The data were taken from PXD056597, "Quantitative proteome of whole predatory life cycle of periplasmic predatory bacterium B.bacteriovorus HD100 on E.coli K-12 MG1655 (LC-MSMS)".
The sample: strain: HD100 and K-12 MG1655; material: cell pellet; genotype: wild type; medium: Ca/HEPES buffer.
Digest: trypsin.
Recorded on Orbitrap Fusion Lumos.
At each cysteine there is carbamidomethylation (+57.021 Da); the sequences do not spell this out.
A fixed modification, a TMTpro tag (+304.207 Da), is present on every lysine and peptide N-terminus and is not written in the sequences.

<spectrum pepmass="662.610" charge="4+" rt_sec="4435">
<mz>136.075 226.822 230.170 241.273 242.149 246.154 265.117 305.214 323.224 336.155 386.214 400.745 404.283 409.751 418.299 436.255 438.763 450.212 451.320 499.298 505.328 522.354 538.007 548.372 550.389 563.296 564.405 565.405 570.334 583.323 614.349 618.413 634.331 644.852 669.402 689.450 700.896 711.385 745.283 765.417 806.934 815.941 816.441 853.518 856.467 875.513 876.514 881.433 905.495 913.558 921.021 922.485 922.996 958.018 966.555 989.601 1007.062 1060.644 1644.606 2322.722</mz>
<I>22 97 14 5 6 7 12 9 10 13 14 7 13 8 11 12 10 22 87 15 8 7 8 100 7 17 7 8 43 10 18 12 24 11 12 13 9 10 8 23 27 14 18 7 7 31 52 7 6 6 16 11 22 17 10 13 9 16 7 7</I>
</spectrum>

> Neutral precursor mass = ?
2646.411 Da. Working: subtract the proton mass 1.00728 from the m/z, then multiply by 4.

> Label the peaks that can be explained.
y2 246.154, y4 450.212, y5 563.296, y6 634.331, b1 404.283, b2 505.328, b3 618.413, b4 689.450, b6 966.555, b10^2+ 700.896, b11^2+ 765.417, b12^2+ 815.941, b14^2+ 922.485, b15^2+ 958.018, y4-64 386.214, y5-64 499.298, y6-64 570.334, y7-64 669.402, b12-18^2+ 806.934, b13-18^2+ 856.467, int. AVA 242.149, imm Y 136.075, whole tag 305.214, b12^2+ M+1 816.441

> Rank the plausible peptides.
  VTLAYNPSHLETVNAVALGM[+15.9949]AR [confident, 99%]

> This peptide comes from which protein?
oxoglutarate dehydrogenase (succinyl-transferring) (sucA, Q6MJP2), residues 278 to 299.

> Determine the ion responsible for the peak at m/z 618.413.
m/z 618.413 is identified as b3, representing the first 3 residues (VTL), charge 1+.

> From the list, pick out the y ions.
y2, y4, y5 and y6.